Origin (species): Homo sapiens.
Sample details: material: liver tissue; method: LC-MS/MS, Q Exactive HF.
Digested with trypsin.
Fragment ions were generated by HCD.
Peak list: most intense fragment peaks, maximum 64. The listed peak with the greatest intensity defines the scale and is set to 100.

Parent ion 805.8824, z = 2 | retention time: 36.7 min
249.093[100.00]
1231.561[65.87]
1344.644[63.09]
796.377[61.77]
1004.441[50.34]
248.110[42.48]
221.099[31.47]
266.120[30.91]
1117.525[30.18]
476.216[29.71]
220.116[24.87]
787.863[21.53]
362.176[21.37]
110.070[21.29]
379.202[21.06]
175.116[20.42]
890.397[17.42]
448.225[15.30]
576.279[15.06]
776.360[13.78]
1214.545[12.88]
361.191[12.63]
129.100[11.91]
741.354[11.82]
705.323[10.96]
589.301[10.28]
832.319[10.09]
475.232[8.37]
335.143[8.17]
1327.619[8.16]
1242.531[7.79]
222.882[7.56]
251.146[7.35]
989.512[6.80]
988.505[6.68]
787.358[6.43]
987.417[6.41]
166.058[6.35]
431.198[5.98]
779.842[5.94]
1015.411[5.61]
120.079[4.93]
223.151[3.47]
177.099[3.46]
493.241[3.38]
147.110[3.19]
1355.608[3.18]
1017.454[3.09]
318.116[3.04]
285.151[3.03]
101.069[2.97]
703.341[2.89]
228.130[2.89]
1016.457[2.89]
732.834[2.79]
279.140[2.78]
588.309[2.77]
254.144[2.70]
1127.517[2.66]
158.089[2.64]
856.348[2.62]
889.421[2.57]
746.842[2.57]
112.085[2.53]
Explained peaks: [(175.116, "y1"), (335.143, "y2"), (448.225, "y3"), (576.279, "y4"), (705.323, "y5"), (776.360, "y6"), (890.397, "y7"), (1004.441, "y8"), (1117.525, "y9"), (1231.561, "y10"), (1344.644, "y11"), (741.354, "y12++"), (266.120, "b2"), (379.202, "b3"), (493.241, "b4"), (158.089, "y1-NH3"), (318.116, "y2-NH3"), (431.198, "y3-NH3"), (987.417, "y8-NH3"), (1214.545, "y10-NH3"), (1327.619, "y11-NH3"), (248.110, "b2-H2O"), (249.093, "b2-NH3"), (361.191, "b3-H2O"), (362.176, "b3-NH3"), (475.232, "b4-H2O"), (476.216, "b4-NH3"), (588.309, "b5-H2O"), (589.301, "b5-NH3"), (703.341, "b6-NH3"), (1017.454, "b9-NH3"), (101.069, "a1"), (796.377, "precursor-H2O++"), (223.151, "HL-CO internal"), (228.130, "LN internal"), (251.146, "HL internal"), (110.070, "H immonium"), (112.085, "R-NH3 immonium")]
Call: QHLNLNNAEQLC[+57.0215]R selected as M+1
Estimated probability: 90%
Modified residues: carbamidomethylation on C12
Elemental formula: C65H108N24O22S
Monoisotopic mass: 1608.7791 Da
Backbone bonds with an ion: 12 of 12
Source protein: Phosphatidylserine lipase ABHD16A (ABHD16A, O95870)
Measured neutral mass: 1609.750 Da (M+1 peak)